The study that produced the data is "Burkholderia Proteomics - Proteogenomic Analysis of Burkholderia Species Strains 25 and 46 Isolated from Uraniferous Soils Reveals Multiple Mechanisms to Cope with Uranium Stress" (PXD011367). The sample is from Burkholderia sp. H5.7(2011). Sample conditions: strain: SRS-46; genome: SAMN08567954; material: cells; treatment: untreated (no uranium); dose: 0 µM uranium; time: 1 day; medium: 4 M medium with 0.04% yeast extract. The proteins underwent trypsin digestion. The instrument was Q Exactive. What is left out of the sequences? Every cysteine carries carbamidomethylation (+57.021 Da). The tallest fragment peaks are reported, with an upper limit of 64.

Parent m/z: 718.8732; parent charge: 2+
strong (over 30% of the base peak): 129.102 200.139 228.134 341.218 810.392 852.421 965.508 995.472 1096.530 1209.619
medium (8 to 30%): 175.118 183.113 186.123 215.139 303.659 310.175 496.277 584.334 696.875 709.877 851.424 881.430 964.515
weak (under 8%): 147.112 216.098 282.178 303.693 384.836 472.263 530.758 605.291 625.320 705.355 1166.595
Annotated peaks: 147.11 -> y1; 310.18 -> y2; 496.28 -> y4; 625.32 -> y5; 810.39 -> y7; 881.43 -> y8; 995.47 -> y9; 1096.53 -> y10; 1209.62 -> y11; 228.13 -> b2; 341.22 -> b3; 129.10 -> y1-H2O; 200.14 -> a2; 709.88 -> precursor-H2O^2; 215.14 -> int(LT); 216.10 -> int(TN)
Peptide: NLLTNAGQESVYK [confident, 99%]
Molecular formula: C62H101N17O22
Theoretical neutral mass: 1435.7307 Da
Error: +0.8 ppm
Matched intensity: 66%
Bond coverage: 9 of 12
Residues the ladder does not order: N1-L2, G7-Q8, S10-V11